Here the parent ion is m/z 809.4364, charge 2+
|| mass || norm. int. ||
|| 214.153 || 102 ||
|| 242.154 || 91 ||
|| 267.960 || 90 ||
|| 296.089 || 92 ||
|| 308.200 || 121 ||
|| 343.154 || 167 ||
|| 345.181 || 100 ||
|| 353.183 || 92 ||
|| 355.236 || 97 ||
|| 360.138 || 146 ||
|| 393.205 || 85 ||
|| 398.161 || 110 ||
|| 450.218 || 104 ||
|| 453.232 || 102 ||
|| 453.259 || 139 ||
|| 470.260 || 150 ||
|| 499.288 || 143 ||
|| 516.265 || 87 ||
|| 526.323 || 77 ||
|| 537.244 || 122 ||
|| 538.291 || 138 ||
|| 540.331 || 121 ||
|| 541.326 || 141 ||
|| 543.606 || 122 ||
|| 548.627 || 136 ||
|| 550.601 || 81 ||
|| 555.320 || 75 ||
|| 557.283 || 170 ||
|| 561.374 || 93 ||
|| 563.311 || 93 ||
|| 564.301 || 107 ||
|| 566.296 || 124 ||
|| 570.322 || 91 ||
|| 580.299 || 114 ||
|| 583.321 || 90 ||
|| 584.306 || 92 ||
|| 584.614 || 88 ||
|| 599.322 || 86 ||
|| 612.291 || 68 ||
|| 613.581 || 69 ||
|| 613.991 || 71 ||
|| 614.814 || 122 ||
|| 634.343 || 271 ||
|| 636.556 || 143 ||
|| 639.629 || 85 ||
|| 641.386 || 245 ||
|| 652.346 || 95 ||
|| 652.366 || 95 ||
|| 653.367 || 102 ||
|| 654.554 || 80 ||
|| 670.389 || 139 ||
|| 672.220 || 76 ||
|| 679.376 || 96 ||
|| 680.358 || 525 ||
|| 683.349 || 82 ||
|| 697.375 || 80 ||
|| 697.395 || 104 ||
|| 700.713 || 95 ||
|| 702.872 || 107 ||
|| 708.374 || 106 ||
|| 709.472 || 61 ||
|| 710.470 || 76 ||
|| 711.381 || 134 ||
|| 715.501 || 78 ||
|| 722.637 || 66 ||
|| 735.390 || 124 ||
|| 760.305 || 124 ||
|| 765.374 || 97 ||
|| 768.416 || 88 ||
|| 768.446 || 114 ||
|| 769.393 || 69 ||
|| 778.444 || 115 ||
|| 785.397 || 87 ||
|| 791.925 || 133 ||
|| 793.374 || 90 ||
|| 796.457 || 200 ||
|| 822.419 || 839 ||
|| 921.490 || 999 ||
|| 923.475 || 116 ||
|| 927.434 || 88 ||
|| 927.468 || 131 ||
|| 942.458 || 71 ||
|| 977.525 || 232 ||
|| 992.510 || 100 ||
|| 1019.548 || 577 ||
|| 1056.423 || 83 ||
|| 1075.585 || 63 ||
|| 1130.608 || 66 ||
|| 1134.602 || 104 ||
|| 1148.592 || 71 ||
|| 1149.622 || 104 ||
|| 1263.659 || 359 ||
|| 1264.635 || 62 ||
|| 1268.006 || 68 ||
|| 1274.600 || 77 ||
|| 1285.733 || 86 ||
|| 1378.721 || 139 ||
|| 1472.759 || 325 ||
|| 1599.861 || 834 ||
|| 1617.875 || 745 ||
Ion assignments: 214.153 a2+, 242.154 b2+, 345.181 y3-H2O+, 355.236 b3+, 450.218 y4+, 453.232 b4-NH3+, 470.260 b4+, 563.311 y5+, 566.296 y11-NH3++, 580.299 b5-H2O+, 634.343 y6+, 679.376 b6-H2O+, 680.358 b6-NH3+, 697.395 b6+, 735.390 y7+, 778.444 b7-H2O+, 796.457 b7+, 822.419 y8+, 921.490 y9+, 1130.608 y11-H2O+, 1263.659 y12+, 1472.759 y14-NH3+, 1617.875 p+
Possible identities: {"QLIDQVVSTALSESK": "firm"}
PTMs: none
Elemental formula: C69H120N18O26
Calculated monoisotopic mass: 1616.8621 Da
Error: -2.4 ppm
Share of listed intensity explained: 39%
Observed mass: 1616.858 Da
Residues whose order the peaks leave open: Q1-L2, Q5-V6, S12-K15

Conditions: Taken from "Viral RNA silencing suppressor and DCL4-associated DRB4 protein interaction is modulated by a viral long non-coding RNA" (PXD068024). Taxonomy: Nicotiana benthamiana. Sample details: material: leaf; treatment: TurboID-EYFP-p14 (bait); extract: streptavidin enrichment of biotinylated proteins; dose: 200 µM biotin; time: 40 h post-infiltration plus 6 h biotin; method: timsTOF Pro 2, DDA. Proteins were cut into peptides with trypsin.